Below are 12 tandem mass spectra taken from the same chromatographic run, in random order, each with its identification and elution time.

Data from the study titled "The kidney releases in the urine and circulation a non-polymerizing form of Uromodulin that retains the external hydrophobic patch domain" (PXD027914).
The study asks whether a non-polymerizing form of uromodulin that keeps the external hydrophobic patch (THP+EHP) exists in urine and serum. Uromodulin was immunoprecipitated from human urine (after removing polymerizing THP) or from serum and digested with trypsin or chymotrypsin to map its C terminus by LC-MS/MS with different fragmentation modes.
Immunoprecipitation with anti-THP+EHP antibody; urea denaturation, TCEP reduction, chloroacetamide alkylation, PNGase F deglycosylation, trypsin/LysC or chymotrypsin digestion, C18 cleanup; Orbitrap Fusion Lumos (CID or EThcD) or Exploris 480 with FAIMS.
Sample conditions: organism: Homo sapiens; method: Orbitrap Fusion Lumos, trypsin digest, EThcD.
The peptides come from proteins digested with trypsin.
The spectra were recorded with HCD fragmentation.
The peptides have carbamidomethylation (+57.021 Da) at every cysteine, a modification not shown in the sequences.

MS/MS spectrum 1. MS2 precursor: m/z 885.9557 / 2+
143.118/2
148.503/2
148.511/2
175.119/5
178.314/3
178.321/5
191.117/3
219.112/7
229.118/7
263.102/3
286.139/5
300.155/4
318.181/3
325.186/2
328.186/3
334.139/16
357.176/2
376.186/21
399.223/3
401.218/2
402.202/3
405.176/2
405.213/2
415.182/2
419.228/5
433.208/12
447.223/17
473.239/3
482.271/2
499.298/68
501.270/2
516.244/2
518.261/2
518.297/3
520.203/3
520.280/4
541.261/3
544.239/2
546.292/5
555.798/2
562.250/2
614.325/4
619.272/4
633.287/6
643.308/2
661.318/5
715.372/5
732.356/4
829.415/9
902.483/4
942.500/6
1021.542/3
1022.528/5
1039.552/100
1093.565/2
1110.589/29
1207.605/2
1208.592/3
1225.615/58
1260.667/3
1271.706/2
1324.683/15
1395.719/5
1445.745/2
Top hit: LDFAVDAPLNTDPQVR
Match probability: 99%
What each peak is: y_1 (175.119); int(FA-CO) (191.117); int(FA) (219.112); b_2 (229.118); int(DF) (263.102); int(AVD) (286.139); int(FAV) (318.181); int(PLN) (325.186); int(DFA) (334.139); int(AVDA) (357.176); b_3 (376.186); a_4 (419.228); int(DFAV) (433.208); b_4 (447.223); y_4-NH3 (482.271); y_4 (499.298); a_5 (518.297); y_9^2 (520.280); int(PLNTD) (541.261); b_5 (546.292); y_10^2 (555.798); y_5 (614.325); b_6-H2O (643.308); b_6 (661.318); y_6 (715.372); b_7 (732.356); b_8 (829.415); b_9 (942.500); y_9-H2O (1021.542); y_9-NH3 (1022.528); y_9 (1039.552); y_10-NH3 (1093.565); y_10 (1110.589); y_11-H2O (1207.605); y_11-NH3 (1208.592); y_11 (1225.615); y_12 (1324.683); y_13 (1395.719)
Eluted at 106.8 min

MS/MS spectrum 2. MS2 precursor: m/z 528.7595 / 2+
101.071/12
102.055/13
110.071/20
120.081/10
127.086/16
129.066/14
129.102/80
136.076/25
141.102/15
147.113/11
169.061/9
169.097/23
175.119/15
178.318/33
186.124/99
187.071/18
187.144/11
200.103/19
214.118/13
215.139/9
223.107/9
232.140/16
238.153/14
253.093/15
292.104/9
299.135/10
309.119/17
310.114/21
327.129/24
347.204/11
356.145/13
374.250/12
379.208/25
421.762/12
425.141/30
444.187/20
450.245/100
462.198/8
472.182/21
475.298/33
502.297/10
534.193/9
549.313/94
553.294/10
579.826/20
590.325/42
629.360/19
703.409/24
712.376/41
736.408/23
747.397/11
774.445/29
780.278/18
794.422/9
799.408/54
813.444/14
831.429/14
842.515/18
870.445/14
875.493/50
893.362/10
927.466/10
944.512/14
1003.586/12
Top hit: EGASYVAFGR
Match probability: 99%
What each peak is: a_1 (102.055); immonium F (120.081); immonium Y (136.076); b_2-H2O (169.061); y_1 (175.119); b_2 (187.071); y_2 (232.140); b_4-H2O (327.129); y_3 (379.208); y_4 (450.245); y_5 (549.313); y_6 (712.376); y_7 (799.408); y_8 (870.445); y_9 (927.466)
Likely interfering peptide: NVDGHDPEEIKTAIDTARK, charge 4, m/z 528.02; its peaks: y_1 (147.113); b_2 (214.118); y_3 (374.250); y_4 (475.298); y_5 (590.325); y_6 (703.409); y_7 (774.445); y_8 (875.493); y_9 (1003.586)
Eluted at 46.9 min

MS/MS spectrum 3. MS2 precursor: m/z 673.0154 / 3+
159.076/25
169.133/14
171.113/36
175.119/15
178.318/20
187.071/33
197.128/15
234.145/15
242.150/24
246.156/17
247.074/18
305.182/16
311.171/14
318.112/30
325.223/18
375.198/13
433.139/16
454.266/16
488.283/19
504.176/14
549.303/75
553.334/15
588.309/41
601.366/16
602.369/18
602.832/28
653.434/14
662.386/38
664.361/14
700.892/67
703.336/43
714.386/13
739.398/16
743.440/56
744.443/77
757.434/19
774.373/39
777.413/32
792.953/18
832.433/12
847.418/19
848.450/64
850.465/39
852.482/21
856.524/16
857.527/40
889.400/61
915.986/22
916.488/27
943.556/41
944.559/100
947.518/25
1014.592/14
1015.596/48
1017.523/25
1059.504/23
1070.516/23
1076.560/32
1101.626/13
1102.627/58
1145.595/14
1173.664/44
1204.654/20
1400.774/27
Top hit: ADMDALPVKEVADLPFASK
Match probability: 99%
What each peak is: a_2 (159.076); b_2 (187.071); y_2 (234.145); y_3 (305.182); b_3 (318.112); int(PVK) (325.223); b_4 (433.139); int(PVKE) (454.266); b_5 (504.176); y_5 (549.303); int(PVKEV) (553.334); y_11^2 (602.832); y_6 (662.386); y_13^2 (700.892); y_14^2 (757.434); y_7 (777.413); y_15^2 (792.953); y_8 (848.450); y_16^2 (850.465); y_17^2 (915.986); y_17^2 iso1 (916.488); y_9 (947.518); b_10 (1070.516); y_10 (1076.560); y_11 (1204.654); y_13 (1400.774)
Likely interfering peptide: GIASASLAAILEAR, charge 2, m/z 671.89; its peaks: b_2 (171.113); y_1 (175.119); b_3 (242.150); y_2 (246.156); y_3 (375.198); y_4 (488.283); y_5 (601.366); y_7 (743.440); y_8 (856.524); y_9 (943.556); y_10 (1014.592); y_11 (1101.626)
Eluted at 119.6 min

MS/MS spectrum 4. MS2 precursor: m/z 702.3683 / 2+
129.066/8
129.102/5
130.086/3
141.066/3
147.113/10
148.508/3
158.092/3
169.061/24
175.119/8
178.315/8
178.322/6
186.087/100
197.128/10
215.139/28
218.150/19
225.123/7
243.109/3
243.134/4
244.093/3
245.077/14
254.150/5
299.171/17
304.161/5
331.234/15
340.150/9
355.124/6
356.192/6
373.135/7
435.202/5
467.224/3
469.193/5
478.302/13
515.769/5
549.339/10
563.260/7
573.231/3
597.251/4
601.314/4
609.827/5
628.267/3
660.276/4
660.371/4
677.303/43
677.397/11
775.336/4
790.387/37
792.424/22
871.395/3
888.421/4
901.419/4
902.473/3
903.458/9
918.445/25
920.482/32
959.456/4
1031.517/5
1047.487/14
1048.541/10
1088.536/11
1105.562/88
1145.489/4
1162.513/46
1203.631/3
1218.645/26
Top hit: GQIGQQDQAFLAK
Match probability: 99%
What each peak is: y_1-H2O (129.102); y_1-NH3 (130.086); y_1 (147.113); a_2 (158.092); b_2-NH3 (169.061); b_2 (186.087); y_2 (218.150); int(QD) (244.093); b_3 (299.171); y_3 (331.234); b_4 (356.192); b_5-NH3 (467.224); y_4 (478.302); y_9-H2O^2 (515.769); y_5 (549.339); y_11-NH3^2 (601.314); y_11^2 (609.827); y_6-NH3 (660.371); y_6 (677.397); y_7 (792.424); y_8-H2O (902.473); y_8-NH3 (903.458); y_8 (920.482); y_9-NH3 (1031.517); y_9 (1048.541); y_10-NH3 (1088.536); y_10 (1105.562); y_11 (1218.645)
Likely interfering peptide: EIDEQINQMER, charge 2, m/z 702.83; its peaks: y_1 (175.119); b_2 (243.134); y_2 (304.161); y_3 (435.202); y_4 (563.260); y_5 (677.303); y_6 (790.387); y_7 (918.445); y_8 (1047.487); y_9 (1162.513)
Eluted at 49.5 min

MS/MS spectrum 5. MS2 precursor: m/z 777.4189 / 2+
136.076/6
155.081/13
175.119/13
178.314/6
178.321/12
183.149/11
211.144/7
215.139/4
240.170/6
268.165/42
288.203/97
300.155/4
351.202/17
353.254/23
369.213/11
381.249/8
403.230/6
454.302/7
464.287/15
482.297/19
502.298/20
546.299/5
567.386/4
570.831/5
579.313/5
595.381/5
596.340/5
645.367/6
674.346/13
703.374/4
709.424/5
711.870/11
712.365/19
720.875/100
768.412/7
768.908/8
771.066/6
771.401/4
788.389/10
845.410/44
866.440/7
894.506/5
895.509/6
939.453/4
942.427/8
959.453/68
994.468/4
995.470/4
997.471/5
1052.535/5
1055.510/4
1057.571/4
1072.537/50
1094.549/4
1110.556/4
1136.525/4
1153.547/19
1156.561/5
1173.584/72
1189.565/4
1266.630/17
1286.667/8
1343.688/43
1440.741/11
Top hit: IPGLTLNGNGDVDLR
Match probability: 99%
What each peak is: int(PG) (155.081); y_1 (175.119); a_2 (183.149); b_2 (211.144); int(LT) (215.139); a_3 (240.170); b_3 (268.165); y_2 (288.203); a_4 (353.254); int(PGLT) (369.213); b_4 (381.249); y_3 (403.230); a_5 (454.302); b_5-H2O (464.287); b_5 (482.297); y_4 (502.298); a_6 (567.386); b_6 (595.381); int(PGLTLN) (596.340); y_6 (674.346); b_7 (709.424); y_14-H2O^2 (711.870); y_14-NH3^2 (712.365); y_14^2 (720.875); prec-H2O^2 (768.412); prec-NH3^2 (768.908); y_7 (788.389); y_8 (845.410); y_9-NH3 (942.427); y_9 (959.453); b_11 (1052.535); y_10-NH3 (1055.510); y_10 (1072.537); y_11-NH3 (1156.561); y_11 (1173.584); b_13 (1266.630); y_12 (1286.667); y_13 (1343.688); y_14 (1440.741)
Eluted at 96.6 min

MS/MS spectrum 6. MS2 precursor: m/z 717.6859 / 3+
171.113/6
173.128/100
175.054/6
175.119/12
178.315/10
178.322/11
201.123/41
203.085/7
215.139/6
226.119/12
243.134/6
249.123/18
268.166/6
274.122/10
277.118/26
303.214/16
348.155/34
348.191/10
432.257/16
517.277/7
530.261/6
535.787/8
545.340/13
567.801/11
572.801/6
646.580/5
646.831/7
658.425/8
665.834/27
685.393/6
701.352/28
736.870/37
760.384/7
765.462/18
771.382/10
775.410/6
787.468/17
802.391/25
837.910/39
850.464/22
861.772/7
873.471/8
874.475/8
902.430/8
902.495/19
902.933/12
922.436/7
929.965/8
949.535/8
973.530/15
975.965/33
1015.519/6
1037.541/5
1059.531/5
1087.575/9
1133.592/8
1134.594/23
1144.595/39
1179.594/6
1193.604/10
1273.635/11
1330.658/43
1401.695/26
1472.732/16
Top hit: TVFEAMAAGEGNADEIIEKR
Match probability: 99%
What each peak is: a_2 (173.128); y_1 (175.119); b_2 (201.123); int(AM) (203.085); int(EI-CO) (215.139); int(EI) (243.134); int(FE-CO) (249.123); int(AMA) (274.122); int(FE) (277.118); y_2 (303.214); int(FEA) (348.155); b_3 (348.191); y_3 (432.257); b_5-H2O (530.261); y_4 (545.340); y_10^2 (572.801); y_5 (658.425); y_12^2 (665.834); y_13^2 (701.352); y_14^2 (736.870); y_6 (787.468); y_15^2 (802.391); y_16^2 (837.910); y_17^2 (902.430); y_7 (902.495); y_17^2 iso1 (902.933); y_8 (973.530); y_18^2 (975.965); y_9 (1087.575); y_10 (1144.595); y_11 (1273.635); y_12 (1330.658); y_13 (1401.695); y_14 (1472.732)
Eluted at 94.2 min

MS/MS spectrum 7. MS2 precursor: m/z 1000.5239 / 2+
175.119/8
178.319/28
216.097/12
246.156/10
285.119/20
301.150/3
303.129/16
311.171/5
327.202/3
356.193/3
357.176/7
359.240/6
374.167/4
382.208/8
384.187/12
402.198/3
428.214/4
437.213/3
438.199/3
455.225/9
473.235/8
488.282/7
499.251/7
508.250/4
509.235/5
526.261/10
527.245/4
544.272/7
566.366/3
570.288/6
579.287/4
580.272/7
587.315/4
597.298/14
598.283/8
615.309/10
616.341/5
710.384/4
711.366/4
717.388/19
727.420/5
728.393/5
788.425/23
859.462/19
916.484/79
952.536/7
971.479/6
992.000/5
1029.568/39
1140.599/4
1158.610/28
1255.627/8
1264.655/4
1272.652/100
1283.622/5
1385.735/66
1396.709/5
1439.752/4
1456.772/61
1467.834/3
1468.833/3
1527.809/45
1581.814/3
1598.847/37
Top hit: TNSVAAAINELGAATQEIAR
Match probability: 99%
What each peak is: y_1 (175.119); b_2 (216.097); y_2 (246.156); b_3-H2O (285.119); int(NSV) (301.150); b_3 (303.129); int(AAAI) (327.202); int(INE) (357.176); y_3 (359.240); b_4-H2O (384.187); b_4 (402.198); int(AINE) (428.214); b_5-H2O (455.225); b_5 (473.235); y_4 (488.282); b_6-H2O (526.261); b_6-NH3 (527.245); b_6 (544.272); a_7 (587.315); b_7-H2O (597.298); b_7-NH3 (598.283); b_7 (615.309); y_5 (616.341); b_8-H2O (710.384); b_8-NH3 (711.366); y_6 (717.388); b_8 (728.393); y_7 (788.425); y_8 (859.462); y_9 (916.484); b_10 (971.479); y_10 (1029.568); y_11-H2O (1140.599); y_11 (1158.610); y_12-NH3 (1255.627); y_12 (1272.652); y_13 (1385.735); y_14-NH3 (1439.752); y_14 (1456.772); y_15 (1527.809); y_16-NH3 (1581.814); y_16 (1598.847)
Eluted at 137.8 min

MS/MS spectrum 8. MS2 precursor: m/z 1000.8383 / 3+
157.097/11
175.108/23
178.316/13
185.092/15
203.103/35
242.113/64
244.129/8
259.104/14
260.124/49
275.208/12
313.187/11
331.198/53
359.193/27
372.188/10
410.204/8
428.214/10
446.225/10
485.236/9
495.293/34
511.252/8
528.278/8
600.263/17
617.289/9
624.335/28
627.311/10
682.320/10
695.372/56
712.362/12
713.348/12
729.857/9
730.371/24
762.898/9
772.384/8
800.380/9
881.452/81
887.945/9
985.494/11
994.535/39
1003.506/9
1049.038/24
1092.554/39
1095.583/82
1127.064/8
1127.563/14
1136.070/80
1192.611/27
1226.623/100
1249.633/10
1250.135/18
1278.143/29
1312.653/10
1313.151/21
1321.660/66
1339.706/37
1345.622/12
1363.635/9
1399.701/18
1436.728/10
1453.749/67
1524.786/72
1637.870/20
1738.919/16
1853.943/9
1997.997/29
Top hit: TTGVSGNLSSVGSDTLANLMTLWAEGYKK
Match probability: 99%
What each peak is: int(GV) (157.097); a_2 (175.108); b_2-H2O (185.092); b_2 (203.103); b_3-H2O (242.113); int(GVS) (244.129); int(SGN) (259.104); b_3 (260.124); y_2 (275.208); a_4 (331.198); b_4 (359.193); int(SGNL) (372.188); b_5-H2O (428.214); b_5 (446.225); b_6-H2O (485.236); y_4 (495.293); b_7-NH3 (600.263); b_7 (617.289); y_5 (624.335); y_6 (695.372); b_8-H2O (712.362); b_8-NH3 (713.348); b_8 (730.371); y_13^2 (762.898); b_9-NH3 (800.380); y_7 (881.452); b_11-H2O (985.494); y_8 (994.535); b_11 (1003.506); y_19^2 (1049.038); y_20^2 (1092.554); y_9 (1095.583); y_21-H2O^2 (1127.064); y_21-NH3^2 (1127.563); y_21^2 (1136.070); y_22^2 (1192.611); y_10 (1226.623); y_23^2 (1249.633); y_23^2 iso1 (1250.135); y_24^2 (1278.143); y_25-H2O^2 (1312.653); y_25-NH3^2 (1313.151); y_25^2 (1321.660); y_11 (1339.706); b_15-H2O (1345.622); b_15 (1363.635); y_27^2 (1399.701); y_12-NH3 (1436.728); y_12 (1453.749); y_13 (1524.786); y_14 (1637.870); y_15 (1738.919); y_16 (1853.943); y_18 (1997.997)
Eluted at 165.1 min

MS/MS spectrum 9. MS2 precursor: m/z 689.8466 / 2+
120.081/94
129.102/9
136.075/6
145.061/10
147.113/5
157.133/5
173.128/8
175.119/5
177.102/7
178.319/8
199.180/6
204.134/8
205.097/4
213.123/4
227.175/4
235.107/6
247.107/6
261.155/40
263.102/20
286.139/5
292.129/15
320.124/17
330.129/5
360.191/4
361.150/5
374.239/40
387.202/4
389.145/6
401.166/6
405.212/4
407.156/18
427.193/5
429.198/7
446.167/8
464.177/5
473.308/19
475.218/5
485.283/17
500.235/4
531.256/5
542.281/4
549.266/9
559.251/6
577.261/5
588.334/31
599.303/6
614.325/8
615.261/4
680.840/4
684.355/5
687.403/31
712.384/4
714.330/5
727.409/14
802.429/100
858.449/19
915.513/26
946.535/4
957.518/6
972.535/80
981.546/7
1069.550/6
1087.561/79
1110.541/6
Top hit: SGFDGLDVDVLGGK
Match probability: 99%
What each peak is: immonium F (120.081); y_1-H2O (129.102); b_2 (145.061); y_1 (147.113); int(GF-CO) (177.102); y_2 (204.134); int(GF) (205.097); int(FD-CO) (235.107); y_3 (261.155); int(FD) (263.102); int(DGL) (286.139); b_3 (292.129); int(GFD) (320.124); int(DVD) (330.129); y_4 (374.239); b_4-H2O (389.145); int(DGLD) (401.166); b_4 (407.156); int(DVDV) (429.198); b_5-H2O (446.167); b_5 (464.177); y_5 (473.308); a_6 (549.266); b_6-H2O (559.251); b_6 (577.261); y_6 (588.334); prec-H2O^2 (680.840); y_7 (687.403); y_8 (802.429); y_9 (915.513); y_10 (972.535); y_11-H2O (1069.550); y_11 (1087.561)
Eluted at 112.7 min

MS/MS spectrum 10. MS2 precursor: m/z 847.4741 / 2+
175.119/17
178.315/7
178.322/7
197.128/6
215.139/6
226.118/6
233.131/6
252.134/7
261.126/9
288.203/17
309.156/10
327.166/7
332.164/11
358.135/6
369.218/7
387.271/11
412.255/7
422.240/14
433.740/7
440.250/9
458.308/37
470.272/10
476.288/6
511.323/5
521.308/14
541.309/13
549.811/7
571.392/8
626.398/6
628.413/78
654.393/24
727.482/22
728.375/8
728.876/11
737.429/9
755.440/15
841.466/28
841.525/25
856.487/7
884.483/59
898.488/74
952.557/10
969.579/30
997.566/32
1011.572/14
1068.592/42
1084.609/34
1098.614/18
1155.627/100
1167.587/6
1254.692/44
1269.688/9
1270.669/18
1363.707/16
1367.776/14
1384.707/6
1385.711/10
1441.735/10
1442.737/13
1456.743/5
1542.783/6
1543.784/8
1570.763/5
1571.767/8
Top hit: GPATLVSGIGPGAALAWR
Match probability: 99%
What each peak is: y_1 (175.119); b_3 (226.118); b_4-H2O (309.156); b_4 (327.166); a_5 (412.255); b_5-H2O (422.240); b_5 (440.250); b_6-H2O (521.308); y_8 (841.466); y_9 (898.488); y_10 (1011.572); y_11 (1068.592); y_12 (1155.627); y_13 (1254.692); y_14 (1367.776)
Eluted at 122.5 min

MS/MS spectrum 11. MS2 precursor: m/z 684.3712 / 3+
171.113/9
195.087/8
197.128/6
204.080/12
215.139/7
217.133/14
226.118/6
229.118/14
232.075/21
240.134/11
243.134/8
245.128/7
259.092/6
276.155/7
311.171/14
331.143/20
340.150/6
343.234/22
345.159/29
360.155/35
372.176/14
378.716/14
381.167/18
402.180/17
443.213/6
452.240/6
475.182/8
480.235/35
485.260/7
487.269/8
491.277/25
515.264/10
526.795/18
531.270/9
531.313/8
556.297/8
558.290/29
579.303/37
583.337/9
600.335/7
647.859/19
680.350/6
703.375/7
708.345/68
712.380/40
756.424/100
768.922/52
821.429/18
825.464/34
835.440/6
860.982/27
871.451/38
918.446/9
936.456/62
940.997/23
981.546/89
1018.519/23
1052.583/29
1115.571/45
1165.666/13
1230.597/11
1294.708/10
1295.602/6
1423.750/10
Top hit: GICALLEELAPQRPAGVEK
Match probability: 99%
What each peak is: b_2 (171.113); int(CA-CO) (204.080); int(LE-CO) (215.139); int(PQ) (226.118); int(VE) (229.118); int(CA) (232.075); int(LE) (243.134); int(EE) (259.092); y_2 (276.155); b_3 (331.143); int(ICA) (345.159); int(LEE) (372.176); b_4 (402.180); int(EELA) (443.213); int(LLEE) (485.260); a_5 (487.269); y_9^2 (491.277); b_5 (515.264); y_10^2 (526.795); y_11^2 (583.337); y_6 (600.335); y_12^2 (647.859); y_13-H2O^2 (703.375); y_13^2 (712.380); y_14^2 (768.922); y_15^2 (825.464); y_16^2 (860.982); y_17^2 (940.997); y_9 (981.546); y_10 (1052.583); y_11 (1165.666); y_12 (1294.708); y_13 (1423.750)
Likely interfering peptide: HGWVVEIDPFDPQSTPVK, charge 3, m/z 684.35; its peaks: b_2 (195.087); y_3 (343.234); b_3 (381.167); b_4 (480.235); y_5 (531.313); b_5 (579.303); b_6 (708.345); y_7 (756.424); b_7 (821.429); y_8 (871.451); b_8 (936.456); y_9 (1018.519); y_10 (1115.571); y_11 (1230.597); b_11 (1295.602)
Eluted at 116.5 min

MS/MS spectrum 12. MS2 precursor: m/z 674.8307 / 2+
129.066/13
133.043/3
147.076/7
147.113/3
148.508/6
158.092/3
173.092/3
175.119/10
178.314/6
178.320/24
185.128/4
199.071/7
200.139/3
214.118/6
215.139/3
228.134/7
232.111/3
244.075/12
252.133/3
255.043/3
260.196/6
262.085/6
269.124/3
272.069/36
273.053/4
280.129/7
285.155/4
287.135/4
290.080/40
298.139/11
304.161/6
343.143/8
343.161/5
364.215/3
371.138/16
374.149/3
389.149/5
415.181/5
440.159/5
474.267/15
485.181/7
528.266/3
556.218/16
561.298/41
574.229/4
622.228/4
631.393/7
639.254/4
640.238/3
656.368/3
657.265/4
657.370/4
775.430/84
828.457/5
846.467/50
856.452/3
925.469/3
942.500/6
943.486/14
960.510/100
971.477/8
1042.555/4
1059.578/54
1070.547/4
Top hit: ECVNATLSGIER
Match probability: 99%
What each peak is: immonium C(cam) (133.043); y_1-NH3 (158.092); int(AT) (173.092); y_1 (175.119); int(VN) (214.118); int(TL) (215.139); a_2 (262.085); b_2-H2O (272.069); int(VNA) (285.155); y_2-NH3 (287.135); b_2 (290.080); y_2 (304.161); b_3-H2O (371.138); int(CVN) (374.149); b_3 (389.149); y_4 (474.267); b_4-H2O (485.181); b_5-H2O (556.218); y_5 (561.298); b_5 (574.229); y_6-H2O (656.368); b_6-H2O (657.265); y_7 (775.430); y_8-H2O (828.457); y_8 (846.467); y_9-H2O (942.500); y_9-NH3 (943.486); y_9 (960.510); y_10-NH3 (1042.555); y_10 (1059.578)
Eluted at 54.8 min